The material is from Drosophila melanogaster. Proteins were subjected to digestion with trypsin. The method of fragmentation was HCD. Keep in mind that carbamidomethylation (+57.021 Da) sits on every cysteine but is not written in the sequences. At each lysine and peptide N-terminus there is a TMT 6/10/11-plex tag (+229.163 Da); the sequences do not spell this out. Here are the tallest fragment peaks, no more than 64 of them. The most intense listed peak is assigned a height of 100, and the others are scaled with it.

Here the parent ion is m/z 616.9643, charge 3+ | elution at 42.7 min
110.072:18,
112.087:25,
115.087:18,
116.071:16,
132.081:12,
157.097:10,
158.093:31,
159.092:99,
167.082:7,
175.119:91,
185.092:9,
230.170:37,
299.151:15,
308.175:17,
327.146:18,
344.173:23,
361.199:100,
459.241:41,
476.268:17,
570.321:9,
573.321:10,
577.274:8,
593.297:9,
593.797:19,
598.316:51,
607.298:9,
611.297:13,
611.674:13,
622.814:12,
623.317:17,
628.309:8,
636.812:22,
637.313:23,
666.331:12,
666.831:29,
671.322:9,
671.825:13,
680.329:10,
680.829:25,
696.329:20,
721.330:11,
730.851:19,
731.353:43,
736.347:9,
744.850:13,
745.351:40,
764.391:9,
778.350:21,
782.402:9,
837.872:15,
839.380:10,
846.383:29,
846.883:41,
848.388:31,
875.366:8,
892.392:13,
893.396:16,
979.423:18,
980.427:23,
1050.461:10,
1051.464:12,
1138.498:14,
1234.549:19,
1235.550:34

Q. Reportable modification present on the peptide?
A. No modifications to list.

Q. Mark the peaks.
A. 175.119 = y1+ +R, 361.199 = y2+ +W, 577.274 = y4+ +SE, 721.330 = y6+ +GS, 778.350 = y7+ +G, 892.392 = y8+ +N, 979.423 = y9+ +S, 1050.461 = y10+ +A, 1234.549 = y12+ +PS, 459.241 = b3+ +GGD, 308.175 = b4++ +R, 593.297 = b11++, 636.812 = b12++ +S, 680.329 = b13++ +S, 744.850 = b14++ +E, 158.093 = y1-NH3+, 344.173 = y2-NH3+, 875.366 = y8-NH3+, 598.316 = b4-NH3+, 782.402 = b6-NH3+, 671.322 = b13-H2O++, 157.097 = int PS-CO, 167.082 = int PS-H2O, 185.092 = int PS, 112.087 = imm(R-NH3), 159.092 = imm(W), 230.170 = tag ion, 637.313 = b12++ 13C, 671.825 = b13-H2O++ 13C, 1051.464 = y10+ 13C

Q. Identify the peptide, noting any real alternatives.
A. GGDRPSASNGGSSEWR
Posterior probability: 99%
Runners-up: none

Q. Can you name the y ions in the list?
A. y1, y2, y4, y6, y7, y8, y9, y10 and y12.